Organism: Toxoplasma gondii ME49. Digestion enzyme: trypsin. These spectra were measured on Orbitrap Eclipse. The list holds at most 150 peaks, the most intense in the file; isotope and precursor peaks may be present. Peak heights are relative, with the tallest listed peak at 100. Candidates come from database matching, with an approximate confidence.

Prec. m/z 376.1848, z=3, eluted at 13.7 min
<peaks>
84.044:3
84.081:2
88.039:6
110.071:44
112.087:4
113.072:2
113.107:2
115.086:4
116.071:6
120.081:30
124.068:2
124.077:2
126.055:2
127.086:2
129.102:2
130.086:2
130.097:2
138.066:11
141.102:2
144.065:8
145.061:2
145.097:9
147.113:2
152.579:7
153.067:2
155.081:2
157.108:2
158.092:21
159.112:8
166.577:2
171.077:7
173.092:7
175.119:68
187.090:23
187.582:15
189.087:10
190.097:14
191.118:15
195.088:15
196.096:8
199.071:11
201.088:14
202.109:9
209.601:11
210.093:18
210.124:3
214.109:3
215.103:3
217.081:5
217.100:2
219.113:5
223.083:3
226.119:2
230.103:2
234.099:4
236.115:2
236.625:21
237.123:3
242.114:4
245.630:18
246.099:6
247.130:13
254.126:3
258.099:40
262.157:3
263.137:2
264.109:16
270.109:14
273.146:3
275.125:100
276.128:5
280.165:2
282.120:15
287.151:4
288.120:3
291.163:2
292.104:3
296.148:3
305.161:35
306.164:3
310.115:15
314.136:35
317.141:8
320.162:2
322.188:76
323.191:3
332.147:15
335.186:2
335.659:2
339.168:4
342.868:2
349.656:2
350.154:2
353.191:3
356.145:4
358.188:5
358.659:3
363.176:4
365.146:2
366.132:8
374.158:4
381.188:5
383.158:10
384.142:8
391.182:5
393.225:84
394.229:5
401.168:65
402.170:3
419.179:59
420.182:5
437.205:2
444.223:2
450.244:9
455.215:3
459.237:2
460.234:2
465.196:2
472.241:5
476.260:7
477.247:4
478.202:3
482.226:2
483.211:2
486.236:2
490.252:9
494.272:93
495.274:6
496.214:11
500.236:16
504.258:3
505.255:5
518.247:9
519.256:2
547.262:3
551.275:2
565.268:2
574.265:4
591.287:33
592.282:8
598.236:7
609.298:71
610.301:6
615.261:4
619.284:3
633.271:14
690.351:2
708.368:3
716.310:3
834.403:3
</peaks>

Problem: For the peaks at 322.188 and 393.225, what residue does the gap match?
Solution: Gap of 71.037 observed, consistent with residue mass 71.037 for alanine (A).

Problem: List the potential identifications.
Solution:
  HHGSVDTAFR: 0.99

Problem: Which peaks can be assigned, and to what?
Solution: 275.125: b2, 494.272: y4, 393.225: y3, 322.188: y2, 609.298: y5, 175.119: y1, 401.168: b4-H2O, 419.179: b4, 110.071: imm(H), 305.161: y2-NH3, 314.136: b3-H2O, 591.287: y5-H2O, 120.081: imm(F), 158.092: y1-NH3, 210.093: b4^2+, 264.109: int HGS-H2O, 500.236: b5-H2O, 195.088: int HG, 191.118: int AF-CO, 282.120: int HGS, 332.147: b3, 201.088: b4-H2O^2+, 270.109: int DTA-H2O, 633.271: b6, 247.130: a2, 199.071: int DT-H2O, 138.066: b2^2+, 189.087: int DT-CO, 145.097: int TA-CO, 518.247: b5, 490.252: a5, 317.141: b6^2+, 476.260: y4-H2O, 173.092: int TA, 495.274: y4 M+1, 88.039: imm(D), 610.301: y5 M+1, 391.182: a4, 219.113: int AF, 217.081: int DT, 394.229: y3 M+1, 381.188: int HGSV, 420.182: b4 M+1, 276.128: b2 M+1, 112.087: imm(R-NH3), 477.247: y4-NH3, 615.261: b6-H2O, 402.170: b4-H2O M+1, 288.120: int DTA, 296.148: y5-H2O^2+, 215.103: int VD, 716.310: b7-H2O, 323.191: y2 M+1, 358.659: b7-H2O^2+, 708.368: y6, 306.164: y2-NH3 M+1, 834.403: y8-H2O, 155.081: int TA-H2O, 145.061: int GS, 690.351: y6-H2O, 166.577: b3^2+, 320.162: int TAF, 486.236: y9-H2O^2+, 157.108: y1-H2O

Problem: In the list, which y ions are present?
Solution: y1, y2, y3, y4, y5 and y6.

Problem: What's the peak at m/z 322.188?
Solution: The peak at m/z 322.188 is assigned to y2, which represents the last 2 residues (FR), charge 1+.

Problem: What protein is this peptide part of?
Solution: Transmembrane protein (TGME49_299780, S8G1N9), residues 105 to 114.